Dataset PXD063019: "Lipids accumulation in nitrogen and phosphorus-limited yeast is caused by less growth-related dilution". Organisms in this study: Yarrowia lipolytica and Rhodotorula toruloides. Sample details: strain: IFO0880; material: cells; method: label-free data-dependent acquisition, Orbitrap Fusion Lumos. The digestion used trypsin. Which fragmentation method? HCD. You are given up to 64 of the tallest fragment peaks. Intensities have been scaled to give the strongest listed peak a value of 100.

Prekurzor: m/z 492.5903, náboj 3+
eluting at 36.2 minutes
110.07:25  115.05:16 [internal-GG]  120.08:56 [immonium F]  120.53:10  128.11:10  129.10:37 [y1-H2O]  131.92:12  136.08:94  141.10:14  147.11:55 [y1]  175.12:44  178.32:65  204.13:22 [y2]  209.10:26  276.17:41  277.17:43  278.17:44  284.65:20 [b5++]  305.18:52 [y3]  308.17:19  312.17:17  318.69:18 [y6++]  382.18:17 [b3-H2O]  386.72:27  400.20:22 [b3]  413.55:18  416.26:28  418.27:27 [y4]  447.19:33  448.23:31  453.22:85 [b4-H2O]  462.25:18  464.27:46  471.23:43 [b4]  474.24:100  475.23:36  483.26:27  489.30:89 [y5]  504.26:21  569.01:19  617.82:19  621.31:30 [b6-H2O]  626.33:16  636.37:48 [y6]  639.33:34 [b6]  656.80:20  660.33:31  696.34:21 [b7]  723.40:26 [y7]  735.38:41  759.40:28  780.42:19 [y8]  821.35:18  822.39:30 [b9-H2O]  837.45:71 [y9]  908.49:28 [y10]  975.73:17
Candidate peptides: {"ENRAPAGGSFALTGK": "confident, 99%"}
Modifications: none
Formula: C63H102N20O21
Precursor error: -2.6 ppm
Matched intensity: 45%
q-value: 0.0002
Neutral mass: 1474.749 Da
Order not shown by the fragments: E1-R3